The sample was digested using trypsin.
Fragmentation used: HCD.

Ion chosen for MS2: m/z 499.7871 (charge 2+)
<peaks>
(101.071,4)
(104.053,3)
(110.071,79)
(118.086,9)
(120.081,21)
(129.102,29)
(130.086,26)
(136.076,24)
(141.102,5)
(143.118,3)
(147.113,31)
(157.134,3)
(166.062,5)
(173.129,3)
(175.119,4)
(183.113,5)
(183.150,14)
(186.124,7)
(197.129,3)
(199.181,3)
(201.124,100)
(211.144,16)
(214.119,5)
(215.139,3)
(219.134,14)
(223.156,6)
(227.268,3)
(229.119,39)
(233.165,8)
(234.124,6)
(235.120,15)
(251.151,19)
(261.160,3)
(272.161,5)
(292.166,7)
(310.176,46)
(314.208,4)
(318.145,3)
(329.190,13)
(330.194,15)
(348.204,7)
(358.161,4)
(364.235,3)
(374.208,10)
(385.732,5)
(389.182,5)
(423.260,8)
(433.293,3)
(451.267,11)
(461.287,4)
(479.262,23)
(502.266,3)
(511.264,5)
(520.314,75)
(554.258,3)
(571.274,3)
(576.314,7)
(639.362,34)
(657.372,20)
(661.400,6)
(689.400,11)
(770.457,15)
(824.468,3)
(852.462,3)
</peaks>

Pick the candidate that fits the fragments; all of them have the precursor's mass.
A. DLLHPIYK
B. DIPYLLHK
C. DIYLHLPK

A, sequence DLLHPIYK.

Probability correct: 99%
Explained peaks:
| m/z | ion |
|---|---|
| 147.113 | y1 |
| 310.176 | y2 |
| 423.260 | y3 |
| 520.314 | y4 |
| 657.372 | y5 |
| 329.190 | y5++ |
| 770.457 | y6 |
| 385.732 | y6++ |
| 229.119 | b2 |
| 479.262 | b4 |
| 576.314 | b5 |
| 689.400 | b6 |
| 852.462 | b7 |
| 129.102 | y1-H2O |
| 130.086 | y1-NH3 |
| 292.166 | y2-H2O |
| 201.124 | a2 |
| 314.208 | a3 |
| 451.267 | a4 |
| 661.400 | a6 |
| 824.468 | a7 |
| 183.150 | PI-CO internal |
| 211.144 | PI internal |
| 223.156 | LH-CO internal |
| 235.120 | HP internal |
| 251.151 | LH internal |
| 348.204 | LHP internal |
| 364.235 | LLH internal |
| 374.208 | PIY internal |
| 461.287 | LLHP internal |
| 511.264 | HPIY internal |
| 110.071 | immonium H |
| 136.076 | immonium Y |